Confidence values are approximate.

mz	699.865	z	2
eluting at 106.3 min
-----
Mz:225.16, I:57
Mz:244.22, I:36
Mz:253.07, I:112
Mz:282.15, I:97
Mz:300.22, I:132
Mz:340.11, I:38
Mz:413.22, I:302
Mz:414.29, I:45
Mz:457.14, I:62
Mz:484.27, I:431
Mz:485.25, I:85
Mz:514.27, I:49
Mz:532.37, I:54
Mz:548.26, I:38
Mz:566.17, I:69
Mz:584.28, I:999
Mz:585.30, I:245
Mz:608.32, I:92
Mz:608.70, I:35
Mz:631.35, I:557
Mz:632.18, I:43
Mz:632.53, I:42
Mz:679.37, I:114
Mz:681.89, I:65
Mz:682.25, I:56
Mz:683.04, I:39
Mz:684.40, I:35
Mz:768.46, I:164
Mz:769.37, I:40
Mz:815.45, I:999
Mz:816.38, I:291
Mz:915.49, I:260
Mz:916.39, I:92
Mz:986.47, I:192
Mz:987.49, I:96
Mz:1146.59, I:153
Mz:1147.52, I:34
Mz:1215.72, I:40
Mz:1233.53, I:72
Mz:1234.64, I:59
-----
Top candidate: [Formyl]-LTGIAFALPFSSF, good
Mods: formylation on the N-terminus; Cleavages seen: 8 of 12; Species: Prymnesium parvum; Order taken from the database: L1-G3, A7-L8, P9-F10
Explained peaks: 225.16 (b2-H2O); 253.07 (y2); 282.15 (b3-H2O); 300.22 (b3); 340.11 (y3); 413.22 (b4); 414.29 (b4 isotope); 484.27 (b5); 485.25 (b5 isotope); 566.17 (y5-H2O); 584.28 (y5); 585.30 (y5 isotope); 631.35 (b6); 632.18 (b6 isotope); 679.37 (y6-H2O); 684.40 (b7-H2O); 768.46 (y7); 769.37 (y7 isotope); 815.45 (b8); 816.38 (b8 isotope); 915.49 (y8); 916.39 (y8 isotope); 986.47 (y9); 987.49 (y9 isotope); 1146.59 (b11); 1147.52 (b11 isotope); 1215.72 (b12-H2O); 1233.53 (b12); 1234.64 (b12 isotope)

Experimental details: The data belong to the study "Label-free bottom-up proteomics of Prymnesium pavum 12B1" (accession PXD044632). Species of origin: Prymnesium parvum. Sample conditions: strain: 12B1; material: lyophilized cell pellet; extract: tryptic peptides (urea/SDS lysate). Proteins were digested with trypsin. Fragment spectra were generated by CID and measured on Orbitrap Fusion. Fragment masses are of low resolution, good to about 0.5 m/z.